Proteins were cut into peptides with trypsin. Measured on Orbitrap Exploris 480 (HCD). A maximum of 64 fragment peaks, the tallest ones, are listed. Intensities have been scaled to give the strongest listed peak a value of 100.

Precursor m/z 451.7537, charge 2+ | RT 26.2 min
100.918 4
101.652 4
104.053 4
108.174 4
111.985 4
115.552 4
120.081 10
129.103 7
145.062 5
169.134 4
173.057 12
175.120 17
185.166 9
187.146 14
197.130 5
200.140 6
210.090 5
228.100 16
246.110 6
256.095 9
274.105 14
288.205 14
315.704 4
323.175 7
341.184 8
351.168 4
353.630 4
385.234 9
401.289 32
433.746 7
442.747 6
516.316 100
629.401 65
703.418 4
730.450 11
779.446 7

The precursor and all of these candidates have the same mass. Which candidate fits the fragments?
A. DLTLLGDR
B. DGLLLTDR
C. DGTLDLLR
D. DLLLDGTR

Answer: C
Matched b and y ions: 1 for A, 3 for B, 8 for C and 1 for D.

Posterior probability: 0.99
Peak assignments:
a2	145.06
b2	173.06
y1	175.12
a3	246.11
b3-H2O	256.10
b3	274.11
y2	288.21
y7-H2O 2+	385.23
y3	401.29
p-H2O 2+	442.75
y4	516.32
y5	629.40
y6	730.45